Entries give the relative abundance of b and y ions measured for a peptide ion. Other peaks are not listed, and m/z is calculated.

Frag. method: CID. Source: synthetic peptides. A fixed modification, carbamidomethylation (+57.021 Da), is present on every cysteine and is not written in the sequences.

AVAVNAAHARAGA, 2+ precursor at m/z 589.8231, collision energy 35
[171.113]=5 b2,
[218.114]=1 y3,
[242.150]=31 b3,
[291.659]=2 y6²⁺,
[327.178]=4 y7²⁺,
[341.218]=5 b4,
[362.696]=3 y8²⁺,
[374.215]=1 y4,
[419.718]=31 y9²⁺,
[445.252]=83 y5,
[455.261]=3 b5,
[469.252]=47 y10²⁺,
[481.270]=43 b10²⁺,
[504.770]=100 y11²⁺,
[526.298]=14 b6,
[545.299]=75 b12²⁺,
[554.305]=30 y12²⁺,
[582.311]=42 y6,
[597.336]=3 b7,
[653.348]=67 y7,
[724.385]=44 y8,
[734.394]=33 b8,
[838.428]=100 y9,
[937.496]=11 y10,
[961.533]=4 b10,
[1008.533]=14 y11

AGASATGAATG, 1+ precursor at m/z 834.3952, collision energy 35
[358.172]=2 b5,
[459.220]=17 b6,
[477.230]=21 y6,
[516.241]=4 b7,
[548.267]=11 y7,
[587.278]=38 b8,
[635.299]=6 y8,
[658.315]=89 b9,
[706.337]=6 y9,
[759.363]=100 b10

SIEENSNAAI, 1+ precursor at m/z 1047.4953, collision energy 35
[459.209]=3 b4,
[475.251]=1 y5,
[573.251]=6 b5,
[589.294]=5 y6,
[660.284]=8 b6,
[718.337]=8 y7,
[774.326]=10 b7,
[845.364]=100 b8,
[847.379]=16 y8,
[916.401]=94 b9

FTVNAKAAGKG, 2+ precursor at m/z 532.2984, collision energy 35
[204.134]=3 y2,
[249.123]=16 b2,
[261.156]=7 y3,
[301.685]=2 y7²⁺,
[331.187]=4 b6²⁺,
[332.193]=7 y4,
[348.192]=4 b3,
[358.706]=6 y8²⁺,
[402.224]=6 b8²⁺,
[403.230]=17 y5,
[408.240]=72 y9²⁺,
[430.735]=10 b9²⁺,
[458.764]=44 y10²⁺,
[462.235]=9 b4,
[494.782]=100 b10²⁺,
[602.362]=19 y7,
[661.367]=8 b6,
[716.405]=54 y8,
[732.404]=16 b7,
[803.441]=17 b8,
[815.473]=48 y9,
[860.462]=13 b9,
[916.521]=4 y10

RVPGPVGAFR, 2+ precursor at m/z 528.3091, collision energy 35
[175.119]=14 y1,
[256.177]=13 b2,
[275.161]=1 y5²⁺,
[303.690]=2 b6²⁺,
[322.187]=3 y2,
[323.687]=6 y6²⁺,
[332.200]=2 b7²⁺,
[352.198]=2 y7²⁺,
[353.230]=1 b3,
[367.719]=7 b8²⁺,
[393.224]=3 y3,
[400.724]=15 y8²⁺,
[410.251]=6 b4,
[441.253]=5 b9²⁺,
[450.246]=14 y4,
[507.304]=9 b5,
[549.314]=3 y5,
[606.372]=13 b6,
[646.367]=9 y6,
[663.394]=9 b7,
[703.389]=9 y7,
[734.431]=30 b8,
[800.441]=100 y8,
[881.499]=34 b9,
[899.510]=42 y9